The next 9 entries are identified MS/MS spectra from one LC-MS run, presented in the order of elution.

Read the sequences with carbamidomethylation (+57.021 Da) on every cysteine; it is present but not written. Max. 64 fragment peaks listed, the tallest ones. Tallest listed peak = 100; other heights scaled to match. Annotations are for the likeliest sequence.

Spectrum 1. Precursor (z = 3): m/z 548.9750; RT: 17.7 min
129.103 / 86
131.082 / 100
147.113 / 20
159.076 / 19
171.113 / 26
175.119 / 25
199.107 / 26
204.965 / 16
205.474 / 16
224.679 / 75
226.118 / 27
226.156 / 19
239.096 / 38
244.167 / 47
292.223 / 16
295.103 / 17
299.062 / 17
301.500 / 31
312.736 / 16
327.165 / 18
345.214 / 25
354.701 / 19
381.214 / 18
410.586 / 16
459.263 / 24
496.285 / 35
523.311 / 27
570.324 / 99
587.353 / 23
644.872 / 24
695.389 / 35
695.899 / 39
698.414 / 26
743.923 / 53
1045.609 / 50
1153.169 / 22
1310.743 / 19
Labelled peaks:
mz,ion
147.113,y1
244.167,y2
345.214,y3
570.324,y5
698.414,y6
1045.609,y9
523.311,y9²⁺
587.353,y10²⁺
644.872,y11²⁺
695.389,y12²⁺
743.923,y13²⁺
496.285,y13³⁺
159.076,b2
129.103,y1-H2O
226.156,y2-H2O
131.082,a2
171.113,internal PT-CO
199.107,internal PT
226.118,internal PQ
327.165,internal PQT
ID: SAPTDKPLHKPQTPK, 0.99
Modifications: none
Chemical formula: C73H121N21O22
Explained intensity: 65%
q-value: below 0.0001
Species: Streptomyces peucetius

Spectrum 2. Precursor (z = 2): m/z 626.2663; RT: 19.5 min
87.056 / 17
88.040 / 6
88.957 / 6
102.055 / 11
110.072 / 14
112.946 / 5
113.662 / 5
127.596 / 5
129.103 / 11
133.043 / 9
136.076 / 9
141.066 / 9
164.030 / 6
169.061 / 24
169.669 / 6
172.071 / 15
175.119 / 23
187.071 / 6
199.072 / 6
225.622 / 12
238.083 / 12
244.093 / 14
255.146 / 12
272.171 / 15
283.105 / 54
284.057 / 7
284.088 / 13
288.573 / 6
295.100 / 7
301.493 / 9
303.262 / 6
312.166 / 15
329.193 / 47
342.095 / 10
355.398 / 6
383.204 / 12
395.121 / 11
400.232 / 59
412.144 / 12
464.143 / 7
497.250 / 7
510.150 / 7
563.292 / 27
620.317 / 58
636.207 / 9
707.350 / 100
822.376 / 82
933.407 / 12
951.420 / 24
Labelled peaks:
mz,ion
175.119,y1
272.171,y2
329.193,y3
400.232,y4
563.292,y5
620.317,y6
707.350,y7
822.376,y8
951.420,y9
187.071,b2
255.146,y2-NH3
312.166,y3-NH3
383.204,y4-NH3
933.407,y9-H2O
169.061,b2-H2O
283.105,b3-H2O
284.088,b3-NH3
412.144,b4-H2O
102.055,a1
172.071,internal GN
244.093,internal NE
87.056,Imm-N
88.040,Imm-D
136.076,Imm-Y
ID: EGNEDSGYAGPR, 0.99
Modifications: none
Chemical formula: C50H74N16O22
Explained intensity: 77%
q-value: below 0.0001
Species: Streptomyces peucetius

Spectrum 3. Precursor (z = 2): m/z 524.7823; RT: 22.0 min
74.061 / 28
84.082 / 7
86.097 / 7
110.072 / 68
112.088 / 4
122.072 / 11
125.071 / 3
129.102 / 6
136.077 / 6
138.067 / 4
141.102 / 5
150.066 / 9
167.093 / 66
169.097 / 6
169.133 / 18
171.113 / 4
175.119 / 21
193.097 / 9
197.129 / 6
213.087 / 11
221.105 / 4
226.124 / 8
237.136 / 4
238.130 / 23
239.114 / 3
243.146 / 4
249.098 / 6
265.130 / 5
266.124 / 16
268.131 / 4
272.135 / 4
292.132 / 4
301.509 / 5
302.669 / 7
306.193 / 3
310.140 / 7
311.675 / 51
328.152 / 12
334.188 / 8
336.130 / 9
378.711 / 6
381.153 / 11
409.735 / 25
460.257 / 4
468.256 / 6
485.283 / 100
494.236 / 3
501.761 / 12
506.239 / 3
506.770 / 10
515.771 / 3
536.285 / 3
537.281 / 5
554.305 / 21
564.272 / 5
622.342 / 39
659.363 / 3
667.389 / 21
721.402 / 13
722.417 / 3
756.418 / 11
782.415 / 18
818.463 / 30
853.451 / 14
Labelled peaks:
mz,ion
175.119,y1
485.283,y4
243.146,y4²⁺
622.342,y5
311.675,y5²⁺
721.402,y6
818.463,y7
409.735,y7²⁺
460.257,y8²⁺
328.152,b3
564.272,b5
272.135,y2-NH3
468.256,y4-NH3
213.087,b2-H2O
310.140,b3-H2O
536.285,a5
515.771,precursor-H2O²⁺
169.133,internal PV-CO
197.129,internal PV
237.136,internal VH
334.188,internal PVH
74.061,Imm-T
110.072,Imm-H
112.088,Imm-R-NH3
ID: [Acetyl]-STPVHPVNR, 0.99
Modifications: acetylation on the N-terminus
Chemical formula: C45H73N15O14
Explained intensity: 55%
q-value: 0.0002

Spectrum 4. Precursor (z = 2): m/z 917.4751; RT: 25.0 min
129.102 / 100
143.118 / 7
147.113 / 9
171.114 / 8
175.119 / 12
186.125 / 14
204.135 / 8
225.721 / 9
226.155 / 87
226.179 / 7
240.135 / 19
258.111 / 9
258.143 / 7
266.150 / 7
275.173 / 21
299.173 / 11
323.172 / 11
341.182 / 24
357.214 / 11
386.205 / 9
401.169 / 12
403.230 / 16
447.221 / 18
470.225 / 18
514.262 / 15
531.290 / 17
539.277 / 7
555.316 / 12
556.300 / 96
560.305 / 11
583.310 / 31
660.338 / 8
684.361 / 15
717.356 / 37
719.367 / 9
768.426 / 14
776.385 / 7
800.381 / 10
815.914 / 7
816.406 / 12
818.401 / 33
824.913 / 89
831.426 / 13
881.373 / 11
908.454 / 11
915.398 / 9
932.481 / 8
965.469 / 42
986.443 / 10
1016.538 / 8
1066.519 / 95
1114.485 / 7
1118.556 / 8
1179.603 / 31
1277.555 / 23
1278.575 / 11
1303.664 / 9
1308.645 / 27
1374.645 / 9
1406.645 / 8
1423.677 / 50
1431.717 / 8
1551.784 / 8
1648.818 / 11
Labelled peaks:
mz,ion
147.113,y1
275.173,y3
403.230,y4
531.290,y5
660.338,y6
717.356,y7
818.401,y8
965.469,y9
1066.519,y10
1179.603,y11
1308.645,y12
1423.677,y13
1551.784,y14
776.385,y14²⁺
1648.818,y15
824.913,y15²⁺
186.125,b2
768.426,b7
1016.538,b9
1303.664,b12
1431.717,b13
129.102,y1-H2O
258.143,y3-NH3
386.205,y4-NH3
514.262,y5-NH3
800.381,y8-H2O
1406.645,y13-NH3
815.914,y15-H2O²⁺
816.406,y15-NH3²⁺
266.150,b3-NH3
226.155,internal KP
258.111,internal EQ
341.182,internal PKD
470.225,internal PKDE
583.310,internal PKDEI
684.361,internal PKDEIT
ID: GKPKDEITFTGEQQGAK, 0.98
Modifications: none
Chemical formula: C79H128N22O28
Explained intensity: 70%
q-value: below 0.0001

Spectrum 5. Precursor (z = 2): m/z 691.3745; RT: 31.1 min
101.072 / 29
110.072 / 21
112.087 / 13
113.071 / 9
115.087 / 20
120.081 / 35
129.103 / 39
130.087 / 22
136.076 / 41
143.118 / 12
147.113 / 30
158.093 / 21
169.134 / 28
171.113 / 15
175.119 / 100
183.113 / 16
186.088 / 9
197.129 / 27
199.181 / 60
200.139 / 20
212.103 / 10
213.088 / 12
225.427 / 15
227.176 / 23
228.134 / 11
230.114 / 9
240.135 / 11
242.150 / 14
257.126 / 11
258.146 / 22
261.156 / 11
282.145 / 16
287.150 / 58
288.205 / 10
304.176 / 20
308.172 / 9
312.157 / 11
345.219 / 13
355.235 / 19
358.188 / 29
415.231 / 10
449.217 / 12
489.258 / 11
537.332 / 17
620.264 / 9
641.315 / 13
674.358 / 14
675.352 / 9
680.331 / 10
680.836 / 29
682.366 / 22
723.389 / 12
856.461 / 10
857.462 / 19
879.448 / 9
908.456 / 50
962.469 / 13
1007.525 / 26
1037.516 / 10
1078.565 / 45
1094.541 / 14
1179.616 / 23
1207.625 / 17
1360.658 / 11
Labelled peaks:
mz,ion
175.119,y1
288.205,y2
345.219,y3
723.389,y7
908.456,y9
1007.525,y10
1078.565,y11
304.176,b2
879.448,b8
1037.516,b10
1094.541,b11
1207.625,b12
158.093,y1-NH3
415.231,y4-NH3
287.150,b2-NH3
358.188,b3-NH3
682.366,precursor-H2O²⁺
143.118,internal AV-CO
171.113,internal AV
186.088,internal GQ
228.134,internal AVG
240.135,internal SGL-H2O
258.146,internal SGL
101.072,Imm-Q
112.087,Imm-R-NH3
120.081,Imm-F
136.076,Imm-Y
ID: FRAVGQGYASGLR, 0.99
Modifications: none
Chemical formula: C61H96N20O17
Explained intensity: 50%
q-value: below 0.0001

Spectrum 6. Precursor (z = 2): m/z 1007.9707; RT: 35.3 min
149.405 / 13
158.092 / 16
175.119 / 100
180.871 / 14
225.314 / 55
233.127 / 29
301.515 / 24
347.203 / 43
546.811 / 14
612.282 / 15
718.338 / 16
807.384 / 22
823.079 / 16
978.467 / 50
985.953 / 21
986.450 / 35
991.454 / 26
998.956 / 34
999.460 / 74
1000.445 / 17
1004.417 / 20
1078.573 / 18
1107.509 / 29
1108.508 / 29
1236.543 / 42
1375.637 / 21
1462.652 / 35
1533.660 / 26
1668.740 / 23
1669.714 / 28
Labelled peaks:
mz,ion
175.119,y1
347.203,y3
978.467,y9
1107.509,y10
1236.543,y11
1108.508,b10
1668.740,b15
158.092,y1-NH3
1375.637,y12-NH3
1462.652,y13-NH3
998.956,precursor-H2O²⁺
999.460,precursor-NH3²⁺
ID: FGPYASREEATQAMETAR, 0.90
Modifications: none
Chemical formula: C85H131N25O30S
Explained intensity: 55%
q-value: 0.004

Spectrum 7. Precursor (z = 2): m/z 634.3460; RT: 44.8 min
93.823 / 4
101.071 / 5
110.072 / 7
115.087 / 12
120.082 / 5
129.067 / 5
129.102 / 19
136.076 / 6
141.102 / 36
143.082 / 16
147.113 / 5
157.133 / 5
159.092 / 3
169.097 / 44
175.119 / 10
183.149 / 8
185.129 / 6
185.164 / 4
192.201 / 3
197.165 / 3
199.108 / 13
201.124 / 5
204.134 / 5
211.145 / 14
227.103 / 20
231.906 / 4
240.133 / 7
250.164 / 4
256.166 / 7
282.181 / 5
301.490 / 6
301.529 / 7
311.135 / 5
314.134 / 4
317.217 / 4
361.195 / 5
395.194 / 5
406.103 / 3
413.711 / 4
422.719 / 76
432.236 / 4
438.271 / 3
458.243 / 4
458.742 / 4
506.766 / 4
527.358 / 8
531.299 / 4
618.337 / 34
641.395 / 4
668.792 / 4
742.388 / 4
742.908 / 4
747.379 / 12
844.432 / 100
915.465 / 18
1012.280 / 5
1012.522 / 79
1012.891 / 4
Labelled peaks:
mz,ion
175.119,y1
361.195,y2
432.236,y3
531.299,y4
618.337,y5
747.379,y6
844.432,y7
422.719,y7²⁺
915.465,y8
458.243,y8²⁺
1012.522,y9
506.766,y9²⁺
143.082,b2
256.166,b3
413.711,y7-H2O²⁺
115.087,a2
141.102,internal PA-CO
157.133,internal AL-CO
169.097,internal PA
183.149,internal LP-CO
185.129,internal AL
199.108,internal PE-CO
211.145,internal LP
227.103,internal PE
282.181,internal ALP
314.134,internal PES
395.194,internal PAPE
159.092,Imm-W
458.742,y8²⁺ iso1
ID: AALPAPESVAWR, 0.99
Modifications: none
Chemical formula: C58H90N16O16
Explained intensity: 78%
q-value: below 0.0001

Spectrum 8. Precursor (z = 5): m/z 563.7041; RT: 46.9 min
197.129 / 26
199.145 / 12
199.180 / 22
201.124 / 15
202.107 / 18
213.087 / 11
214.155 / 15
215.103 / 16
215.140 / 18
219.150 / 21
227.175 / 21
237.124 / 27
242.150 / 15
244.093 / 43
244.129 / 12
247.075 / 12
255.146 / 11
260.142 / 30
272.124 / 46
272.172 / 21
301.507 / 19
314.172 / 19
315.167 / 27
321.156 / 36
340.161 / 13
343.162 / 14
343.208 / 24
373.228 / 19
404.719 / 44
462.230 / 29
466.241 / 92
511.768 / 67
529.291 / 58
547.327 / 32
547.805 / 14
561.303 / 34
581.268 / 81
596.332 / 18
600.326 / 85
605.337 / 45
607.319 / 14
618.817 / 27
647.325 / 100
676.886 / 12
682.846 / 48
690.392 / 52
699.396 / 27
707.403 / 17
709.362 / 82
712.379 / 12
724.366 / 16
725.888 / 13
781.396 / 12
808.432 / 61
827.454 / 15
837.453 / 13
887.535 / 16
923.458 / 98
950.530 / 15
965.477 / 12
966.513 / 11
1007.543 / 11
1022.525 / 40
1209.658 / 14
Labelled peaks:
mz,ion
466.241,y4
581.268,y5
709.362,y6
237.124,y6³⁺
808.432,y7
404.719,y7²⁺
923.458,y8
462.230,y8²⁺
1022.525,y9
511.768,y9²⁺
561.303,y10²⁺
618.817,y11²⁺
647.325,y12²⁺
682.846,y13²⁺
260.142,b2
373.228,b3
1209.658,b11
605.337,b11²⁺
690.392,b13²⁺
596.332,b11-H2O²⁺
197.129,internal LT-H2O
199.145,internal VV
199.180,internal II-CO
215.103,internal DV
215.140,internal LT
227.175,internal II
242.150,internal LGA
244.093,internal AGD
244.129,internal KD
272.124,internal GDV
314.172,internal DVV
315.167,internal SGLG
343.162,internal AGDV
ID: MKIILTHEVSGLGAAGDVVDVKDGYAR, 0.99
Modifications: none
Chemical formula: C123H204N34O39S
Explained intensity: 68%
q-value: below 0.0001
Species: Streptomyces peucetius

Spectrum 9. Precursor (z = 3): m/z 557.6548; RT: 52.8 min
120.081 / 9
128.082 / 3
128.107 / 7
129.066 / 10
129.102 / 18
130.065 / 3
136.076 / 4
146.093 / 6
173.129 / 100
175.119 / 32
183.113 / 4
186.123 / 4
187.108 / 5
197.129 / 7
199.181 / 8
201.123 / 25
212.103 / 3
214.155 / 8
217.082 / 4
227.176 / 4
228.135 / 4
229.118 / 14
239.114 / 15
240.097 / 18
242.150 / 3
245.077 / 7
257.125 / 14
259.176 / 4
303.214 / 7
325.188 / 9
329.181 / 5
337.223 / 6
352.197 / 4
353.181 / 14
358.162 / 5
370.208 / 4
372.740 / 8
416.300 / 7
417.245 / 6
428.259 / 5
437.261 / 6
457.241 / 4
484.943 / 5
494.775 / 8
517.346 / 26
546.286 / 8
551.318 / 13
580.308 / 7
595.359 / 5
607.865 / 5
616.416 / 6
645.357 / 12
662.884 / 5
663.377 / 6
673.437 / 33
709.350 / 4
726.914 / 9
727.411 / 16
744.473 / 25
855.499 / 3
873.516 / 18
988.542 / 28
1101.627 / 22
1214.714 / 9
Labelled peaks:
mz,ion
175.119,y1
303.214,y2
416.300,y3
517.346,y4
259.176,y4²⁺
616.416,y5
673.437,y6
337.223,y6²⁺
744.473,y7
372.740,y7²⁺
873.516,y8
437.261,y8²⁺
988.542,y9
494.775,y9²⁺
1101.627,y10
551.318,y10²⁺
1214.714,y11
607.865,y11²⁺
201.123,b2
329.181,b3
457.241,b4
855.499,y8-H2O
428.259,y8-H2O²⁺
662.884,y12-H2O²⁺
663.377,y12-NH3²⁺
726.914,y13-H2O²⁺
727.411,y13-NH3²⁺
183.113,b2-H2O
173.129,a2
129.066,internal AG
199.181,internal IL-CO
214.155,internal QI-CO
217.082,internal DE-CO
227.176,internal IL
228.135,internal VQ
229.118,internal LD
242.150,internal QI
245.077,internal DE
257.125,internal QQ
358.162,internal LDE
370.208,internal QQI
ID: TVQQILDEAGVTLKR, 0.99
Modifications: none
Chemical formula: C72H127N21O24
Explained intensity: 75%
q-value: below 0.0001
Species: Streptomyces peucetius

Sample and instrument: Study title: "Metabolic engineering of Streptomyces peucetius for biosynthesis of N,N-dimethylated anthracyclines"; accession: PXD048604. The material is from Streptomyces peucetius subsp. caesius. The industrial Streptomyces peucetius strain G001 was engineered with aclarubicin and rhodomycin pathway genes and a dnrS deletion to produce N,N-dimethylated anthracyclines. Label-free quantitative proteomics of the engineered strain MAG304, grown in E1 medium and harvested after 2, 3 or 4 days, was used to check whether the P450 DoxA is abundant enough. Biomass lysed in SDS buffer, chloroform-methanol precipitation, RapiGest, DTT/iodoacetamide, trypsin digestion, StageTip C18 desalting; nanoLC (HSS T3 C18) on Q Exactive HF, positive DDA, MaxQuant LFQ. The digestion used trypsin. The measurements used Q Exactive HF as the mass spectrometer and HCD for fragmentation.